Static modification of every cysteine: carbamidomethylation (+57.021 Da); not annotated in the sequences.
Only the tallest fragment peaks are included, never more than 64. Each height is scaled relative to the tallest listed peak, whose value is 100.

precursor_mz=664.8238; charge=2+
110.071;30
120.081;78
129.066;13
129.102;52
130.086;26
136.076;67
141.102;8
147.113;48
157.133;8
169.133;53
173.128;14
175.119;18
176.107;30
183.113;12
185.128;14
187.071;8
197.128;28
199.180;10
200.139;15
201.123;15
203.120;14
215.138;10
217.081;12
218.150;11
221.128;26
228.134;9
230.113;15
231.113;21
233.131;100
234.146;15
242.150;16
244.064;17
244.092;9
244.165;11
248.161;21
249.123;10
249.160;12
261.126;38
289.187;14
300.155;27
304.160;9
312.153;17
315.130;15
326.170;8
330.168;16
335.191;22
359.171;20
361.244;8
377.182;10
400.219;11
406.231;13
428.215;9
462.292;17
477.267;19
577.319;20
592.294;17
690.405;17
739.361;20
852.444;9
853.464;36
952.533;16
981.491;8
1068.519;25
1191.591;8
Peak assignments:
147.113 → y1+
234.146 → y2+
335.191 → y3+
406.231 → y4+
477.267 → y5+
592.294 → y6+
739.361 → y7+
852.444 → y8+
981.491 → y9+
1068.519 → y10+
261.126 → b2+
129.102 → y1-H2O+
130.086 → y1-NH3+
197.128 → b2-CH4SO+
233.131 → a2+
312.153 → int. LSE-H2O
330.168 → int. LSE
120.081 → immonium F
Proposed sequence: M[+15.9949]LSELFDAATSK, 99%
PTMs: oxidation on M1
Precursor error: +0.1 ppm
Intensity explained: 42%
Bond coverage: 10 of 11
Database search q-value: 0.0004
Measured neutral mass: 1327.633 Da
Residues the ladder does not order: M1-L2

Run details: The study's record names Spodoptera frugiperda and Trichoplusia ni. Conditions of this sample: strain: Sf21; material: cells; extract: tryptic peptides, high pH reversed-phase prefractionated; method: MaxQuant Andromeda peak list, HCD FTMS. Protein cleavage by trypsin. Fragment peaks have been charge-reduced to 1+ wherever their charge could be determined.